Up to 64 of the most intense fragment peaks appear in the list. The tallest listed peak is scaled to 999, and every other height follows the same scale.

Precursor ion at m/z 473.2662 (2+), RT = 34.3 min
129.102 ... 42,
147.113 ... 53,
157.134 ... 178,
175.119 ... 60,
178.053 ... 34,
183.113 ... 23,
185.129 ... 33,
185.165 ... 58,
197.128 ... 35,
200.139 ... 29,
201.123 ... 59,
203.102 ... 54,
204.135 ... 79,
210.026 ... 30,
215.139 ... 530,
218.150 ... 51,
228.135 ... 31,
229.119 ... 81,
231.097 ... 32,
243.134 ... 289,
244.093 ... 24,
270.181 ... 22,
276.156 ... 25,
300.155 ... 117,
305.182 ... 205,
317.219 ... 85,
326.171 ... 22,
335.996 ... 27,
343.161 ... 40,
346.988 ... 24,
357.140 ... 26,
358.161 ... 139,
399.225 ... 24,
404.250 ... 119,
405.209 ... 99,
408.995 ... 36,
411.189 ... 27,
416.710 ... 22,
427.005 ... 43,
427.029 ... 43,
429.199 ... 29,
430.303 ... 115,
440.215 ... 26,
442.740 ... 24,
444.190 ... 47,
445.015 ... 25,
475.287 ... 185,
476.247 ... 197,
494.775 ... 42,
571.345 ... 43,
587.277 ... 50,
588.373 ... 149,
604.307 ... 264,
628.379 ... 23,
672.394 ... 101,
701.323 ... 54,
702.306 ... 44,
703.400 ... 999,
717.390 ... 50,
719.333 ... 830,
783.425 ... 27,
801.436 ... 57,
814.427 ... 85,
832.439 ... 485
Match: LEDLAVSAK [99%]
PTMs: none; Formula: C41H72N10O15; Theoretical neutral mass: 944.5179 Da; Error: -0.0 ppm; Intensity explained: 57%; Bond coverage: 8 of 8; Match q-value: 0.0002; Observed mass: 944.518 Da
What each peak is: 147.113 [y1 +K] | 218.150 [y2 +A] | 305.182 [y3 +S] | 404.250 [y4 +V] | 475.287 [y5 +A] | 588.373 [y6 +L] | 703.400 [y7 +D] | 832.439 [y8 +E] | 243.134 [b2 +LE] | 358.161 [b3 +D] | 129.102 [y1-H2O] | 200.139 [y2-H2O] | 201.123 [y2-NH3] | 571.345 [y6-NH3] | 814.427 [y8-H2O] | 215.139 [a2] | 157.134 [int LA-CO] | 185.129 [int LA] | 229.119 [int DL] | 300.155 [int DLA] | 399.225 [int DLAV] | 429.199 [int EDLA]

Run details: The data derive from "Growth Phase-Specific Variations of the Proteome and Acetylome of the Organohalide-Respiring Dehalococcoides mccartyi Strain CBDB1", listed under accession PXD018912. Biological source: Dehalococcoides mccartyi CBDB1. Cleaved with trypsin.